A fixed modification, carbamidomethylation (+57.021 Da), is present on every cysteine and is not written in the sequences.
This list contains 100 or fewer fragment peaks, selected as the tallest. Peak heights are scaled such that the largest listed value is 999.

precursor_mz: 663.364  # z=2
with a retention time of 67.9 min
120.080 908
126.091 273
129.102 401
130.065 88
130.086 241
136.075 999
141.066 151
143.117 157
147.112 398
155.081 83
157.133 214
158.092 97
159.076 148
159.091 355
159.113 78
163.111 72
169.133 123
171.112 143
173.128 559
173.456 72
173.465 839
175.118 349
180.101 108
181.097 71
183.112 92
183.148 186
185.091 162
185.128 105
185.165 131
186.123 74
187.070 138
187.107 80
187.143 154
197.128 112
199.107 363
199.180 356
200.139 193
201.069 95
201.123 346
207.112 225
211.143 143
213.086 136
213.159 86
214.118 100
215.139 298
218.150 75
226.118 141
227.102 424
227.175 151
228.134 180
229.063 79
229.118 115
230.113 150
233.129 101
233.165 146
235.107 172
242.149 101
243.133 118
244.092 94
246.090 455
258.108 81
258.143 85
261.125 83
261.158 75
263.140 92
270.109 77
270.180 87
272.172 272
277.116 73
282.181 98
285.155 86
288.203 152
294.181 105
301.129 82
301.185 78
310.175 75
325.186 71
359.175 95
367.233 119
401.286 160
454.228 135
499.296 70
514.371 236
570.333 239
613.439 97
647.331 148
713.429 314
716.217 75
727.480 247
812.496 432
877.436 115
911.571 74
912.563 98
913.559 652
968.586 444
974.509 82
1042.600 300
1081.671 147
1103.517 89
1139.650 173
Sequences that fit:
- ADPEWNVILLR: very strong
Bond coverage: 9 of 10
Matched peaks: 175.12 y1 +R, 288.20 y2 +L, 401.29 y3 +L, 514.37 y4 +I, 613.44 y5 +V, 727.48 y6 +N, 913.56 y7 +W, 1042.60 y8 +E, 1139.65 y9 +P, 570.33 y9^2+, 187.07 b2 +AD, 158.09 y1-NH3, 159.08 a2, 159.09 imm. W

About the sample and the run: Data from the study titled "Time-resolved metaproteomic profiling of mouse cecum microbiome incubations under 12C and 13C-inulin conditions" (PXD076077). Protein digestion was performed with trypsin. Instrument = Orbitrap Fusion; fragmentation = HCD.